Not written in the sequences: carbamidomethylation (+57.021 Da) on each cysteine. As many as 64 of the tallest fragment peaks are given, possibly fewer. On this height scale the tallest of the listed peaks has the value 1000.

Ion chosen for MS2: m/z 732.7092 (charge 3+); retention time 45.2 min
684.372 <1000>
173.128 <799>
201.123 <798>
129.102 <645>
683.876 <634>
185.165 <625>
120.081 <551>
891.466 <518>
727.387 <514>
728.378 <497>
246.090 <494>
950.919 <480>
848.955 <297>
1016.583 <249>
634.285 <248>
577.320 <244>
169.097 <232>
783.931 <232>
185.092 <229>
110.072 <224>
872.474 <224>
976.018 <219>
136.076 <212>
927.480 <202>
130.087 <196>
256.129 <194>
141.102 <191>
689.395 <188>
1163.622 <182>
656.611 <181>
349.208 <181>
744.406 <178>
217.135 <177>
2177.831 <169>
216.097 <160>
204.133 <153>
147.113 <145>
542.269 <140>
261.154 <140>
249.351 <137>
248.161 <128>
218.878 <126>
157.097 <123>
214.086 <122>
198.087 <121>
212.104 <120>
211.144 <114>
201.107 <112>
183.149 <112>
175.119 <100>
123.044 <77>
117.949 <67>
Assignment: MNPASGALSPLPRPNGTANTTK selected as M+1, 90%
Mods: none; Elemental formula: C92H155N29O31S; Calculated monoisotopic mass: 2194.1165 Da; Protein match: AMMECR1-like protein (AMMECR1L, Q6DCA0); Protein positions: 79-100; Taxon: Homo sapiens; Measured neutral mass: 2195.106 Da (M+1 peak); Order not fixed by the main ion series: M1-N2, P3-A7, P10-N19
Explained peaks: y13^2+i = 684.37, y1-H2O = 129.10, y13^2 = 683.88, y14^2 = 727.39, b2 = 246.09, y15^2 = 783.93, y1-NH3 = 130.09, internal-PAS = 256.13, y3 = 349.21, internal-ASG = 216.10, y1 = 147.11, y2 = 248.16, internal-ASG-H2O = 198.09

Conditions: The sample was sourced from Homo sapiens. Proteins were subjected to digestion with trypsin. Fragmentation mode: HCD.